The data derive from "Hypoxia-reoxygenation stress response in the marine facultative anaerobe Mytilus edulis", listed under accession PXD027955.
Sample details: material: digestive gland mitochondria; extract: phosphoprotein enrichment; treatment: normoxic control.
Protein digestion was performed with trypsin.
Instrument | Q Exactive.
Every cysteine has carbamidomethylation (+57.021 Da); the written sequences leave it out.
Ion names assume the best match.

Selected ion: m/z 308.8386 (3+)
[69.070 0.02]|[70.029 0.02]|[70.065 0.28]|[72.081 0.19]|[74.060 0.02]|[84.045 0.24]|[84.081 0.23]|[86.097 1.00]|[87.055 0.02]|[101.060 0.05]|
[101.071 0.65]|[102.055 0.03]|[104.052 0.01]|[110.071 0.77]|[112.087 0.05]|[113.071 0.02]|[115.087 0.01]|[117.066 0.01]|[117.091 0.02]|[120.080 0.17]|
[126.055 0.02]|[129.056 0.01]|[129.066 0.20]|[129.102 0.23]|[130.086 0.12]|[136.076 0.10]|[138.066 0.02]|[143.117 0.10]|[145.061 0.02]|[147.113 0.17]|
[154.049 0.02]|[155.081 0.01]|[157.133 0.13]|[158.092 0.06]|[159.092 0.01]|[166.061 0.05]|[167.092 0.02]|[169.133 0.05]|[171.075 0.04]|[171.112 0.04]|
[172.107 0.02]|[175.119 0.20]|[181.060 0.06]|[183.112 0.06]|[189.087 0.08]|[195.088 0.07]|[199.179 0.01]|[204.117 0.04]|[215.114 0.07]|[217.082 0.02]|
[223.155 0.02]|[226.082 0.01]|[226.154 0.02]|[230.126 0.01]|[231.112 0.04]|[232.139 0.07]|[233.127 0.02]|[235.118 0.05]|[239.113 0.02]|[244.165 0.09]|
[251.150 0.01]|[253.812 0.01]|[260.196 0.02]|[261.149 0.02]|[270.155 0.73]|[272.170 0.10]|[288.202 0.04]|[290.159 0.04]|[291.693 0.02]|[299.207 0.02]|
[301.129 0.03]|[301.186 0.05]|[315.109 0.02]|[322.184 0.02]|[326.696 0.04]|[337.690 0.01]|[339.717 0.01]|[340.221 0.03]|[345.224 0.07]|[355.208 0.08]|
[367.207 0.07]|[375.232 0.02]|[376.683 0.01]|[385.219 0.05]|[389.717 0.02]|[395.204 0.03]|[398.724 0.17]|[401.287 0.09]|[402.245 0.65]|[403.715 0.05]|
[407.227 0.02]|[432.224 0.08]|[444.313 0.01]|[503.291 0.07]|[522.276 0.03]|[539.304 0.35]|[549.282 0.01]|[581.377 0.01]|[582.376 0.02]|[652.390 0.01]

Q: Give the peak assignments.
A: [(175.119, "y1 +R"), (232.139, "y2 +G"), (345.224, "y3 +I"), (402.245, "y4 +G"), (539.304, "y5 +H"), (270.155, "y5(2+)"), (652.390, "y6 +I"), (326.696, "y6(2+)"), (355.208, "y7(2+) +G"), (398.724, "y8(2+) +S"), (129.066, "b2 +GA"), (158.092, "y1-NH3"), (215.114, "y2-NH3"), (385.219, "y4-NH3"), (522.276, "y5-NH3"), (389.717, "y8-H2O(2+)"), (101.071, "a2"), (117.066, "int SG-CO"), (143.117, "int GI-CO"), (145.061, "int SG"), (167.092, "int HG-CO"), (171.112, "int GI"), (195.088, "int HG"), (223.155, "int IH-CO"), (251.150, "int IH"), (395.204, "int SGIH"), (86.097, "immonium L/I"), (110.071, "immonium H"), (112.087, "immonium R-NH3")]

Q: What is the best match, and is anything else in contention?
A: GASGIHGIGR [0.99]